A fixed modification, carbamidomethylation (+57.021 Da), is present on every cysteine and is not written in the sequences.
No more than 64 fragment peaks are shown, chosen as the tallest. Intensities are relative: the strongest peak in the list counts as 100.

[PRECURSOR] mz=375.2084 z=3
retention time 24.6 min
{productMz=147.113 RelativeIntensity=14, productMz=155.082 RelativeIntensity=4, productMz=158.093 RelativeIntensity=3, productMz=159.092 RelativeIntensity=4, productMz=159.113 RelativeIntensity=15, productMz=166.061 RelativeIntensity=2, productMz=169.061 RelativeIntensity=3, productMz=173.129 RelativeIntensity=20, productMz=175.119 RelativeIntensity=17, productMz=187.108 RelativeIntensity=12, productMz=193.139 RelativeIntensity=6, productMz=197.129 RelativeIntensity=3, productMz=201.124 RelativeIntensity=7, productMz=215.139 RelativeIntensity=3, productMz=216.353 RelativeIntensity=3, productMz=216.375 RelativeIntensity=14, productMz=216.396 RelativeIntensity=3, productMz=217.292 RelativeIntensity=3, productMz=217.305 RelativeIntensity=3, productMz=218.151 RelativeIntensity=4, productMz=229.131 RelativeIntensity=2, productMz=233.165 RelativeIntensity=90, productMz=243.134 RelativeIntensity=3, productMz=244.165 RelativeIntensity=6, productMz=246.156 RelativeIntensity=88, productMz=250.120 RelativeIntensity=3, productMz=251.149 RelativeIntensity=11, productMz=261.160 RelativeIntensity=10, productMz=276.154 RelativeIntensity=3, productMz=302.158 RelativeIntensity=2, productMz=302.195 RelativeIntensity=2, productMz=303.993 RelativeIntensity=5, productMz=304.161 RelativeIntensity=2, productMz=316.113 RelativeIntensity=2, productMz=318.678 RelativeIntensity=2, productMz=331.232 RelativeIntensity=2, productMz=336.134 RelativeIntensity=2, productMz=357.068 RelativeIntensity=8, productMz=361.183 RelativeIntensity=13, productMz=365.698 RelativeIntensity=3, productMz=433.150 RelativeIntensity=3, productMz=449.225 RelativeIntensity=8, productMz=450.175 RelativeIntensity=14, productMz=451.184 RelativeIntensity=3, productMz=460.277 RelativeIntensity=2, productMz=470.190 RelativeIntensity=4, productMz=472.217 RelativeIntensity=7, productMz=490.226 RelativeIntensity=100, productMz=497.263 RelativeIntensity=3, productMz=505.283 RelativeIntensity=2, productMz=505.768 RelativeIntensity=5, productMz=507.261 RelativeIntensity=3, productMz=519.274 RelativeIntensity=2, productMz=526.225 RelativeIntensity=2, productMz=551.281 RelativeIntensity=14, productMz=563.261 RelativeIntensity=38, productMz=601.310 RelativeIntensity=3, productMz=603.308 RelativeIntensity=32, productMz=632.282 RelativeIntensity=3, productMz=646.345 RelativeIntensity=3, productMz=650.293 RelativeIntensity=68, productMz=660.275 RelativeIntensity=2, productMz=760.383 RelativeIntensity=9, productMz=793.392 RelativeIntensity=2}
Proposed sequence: ILHNGEELAK 0.90
Mods: none | Share of listed intensity explained: 8% | Backbone bonds with an ion: 8 of 9 | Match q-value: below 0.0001 | Source protein: Actin filament-associated protein 1-like 2 (AFAP1L2, Q17R10) | Location: 417-426 | Precursor neutral mass: 1122.603 Da
Annotation:
{productMz=147.113 RelativeIntensity=14 ion=y1, productMz=155.082 RelativeIntensity=4 ion=none, productMz=158.093 RelativeIntensity=3 ion=none, productMz=159.092 RelativeIntensity=4 ion=none, productMz=159.113 RelativeIntensity=15 ion=none, productMz=166.061 RelativeIntensity=2 ion=none, productMz=169.061 RelativeIntensity=3 ion=none, productMz=173.129 RelativeIntensity=20 ion=none, productMz=175.119 RelativeIntensity=17 ion=none, productMz=187.108 RelativeIntensity=12 ion=none, productMz=193.139 RelativeIntensity=6 ion=none, productMz=197.129 RelativeIntensity=3 ion=none, productMz=201.124 RelativeIntensity=7 ion=y2-NH3, productMz=215.139 RelativeIntensity=3 ion=none, productMz=216.353 RelativeIntensity=3 ion=none, productMz=216.375 RelativeIntensity=14 ion=none, productMz=216.396 RelativeIntensity=3 ion=none, productMz=217.292 RelativeIntensity=3 ion=none, productMz=217.305 RelativeIntensity=3 ion=none, productMz=218.151 RelativeIntensity=4 ion=y2, productMz=229.131 RelativeIntensity=2 ion=none, productMz=233.165 RelativeIntensity=90 ion=none, productMz=243.134 RelativeIntensity=3 ion=none, productMz=244.165 RelativeIntensity=6 ion=none, productMz=246.156 RelativeIntensity=88 ion=none, productMz=250.120 RelativeIntensity=3 ion=none, productMz=251.149 RelativeIntensity=11 ion=none, productMz=261.160 RelativeIntensity=10 ion=none, productMz=276.154 RelativeIntensity=3 ion=none, productMz=302.158 RelativeIntensity=2 ion=none, productMz=302.195 RelativeIntensity=2 ion=none, productMz=303.993 RelativeIntensity=5 ion=none, productMz=304.161 RelativeIntensity=2 ion=none, productMz=316.113 RelativeIntensity=2 ion=none, productMz=318.678 RelativeIntensity=2 ion=none, productMz=331.232 RelativeIntensity=2 ion=y3, productMz=336.134 RelativeIntensity=2 ion=none, productMz=357.068 RelativeIntensity=8 ion=none, productMz=361.183 RelativeIntensity=13 ion=none, productMz=365.698 RelativeIntensity=3 ion=none, productMz=433.150 RelativeIntensity=3 ion=none, productMz=449.225 RelativeIntensity=8 ion=y8 2+, productMz=450.175 RelativeIntensity=14 ion=none, productMz=451.184 RelativeIntensity=3 ion=none, productMz=460.277 RelativeIntensity=2 ion=y4, productMz=470.190 RelativeIntensity=4 ion=none, productMz=472.217 RelativeIntensity=7 ion=none, productMz=490.226 RelativeIntensity=100 ion=none, productMz=497.263 RelativeIntensity=3 ion=none, productMz=505.283 RelativeIntensity=2 ion=none, productMz=505.768 RelativeIntensity=5 ion=y9 2+, productMz=507.261 RelativeIntensity=3 ion=none, productMz=519.274 RelativeIntensity=2 ion=none, productMz=526.225 RelativeIntensity=2 ion=none, productMz=551.281 RelativeIntensity=14 ion=none, productMz=563.261 RelativeIntensity=38 ion=none, productMz=601.310 RelativeIntensity=3 ion=none, productMz=603.308 RelativeIntensity=32 ion=none, productMz=632.282 RelativeIntensity=3 ion=none, productMz=646.345 RelativeIntensity=3 ion=y6, productMz=650.293 RelativeIntensity=68 ion=none, productMz=660.275 RelativeIntensity=2 ion=none, productMz=760.383 RelativeIntensity=9 ion=y7, productMz=793.392 RelativeIntensity=2 ion=b7}

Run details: The biological material was derived from Bos taurus. The sample: material: hypothalamic arcuate nucleus. The protease used was trypsin. Fragmentation: HCD; instrument: Q Exactive HF.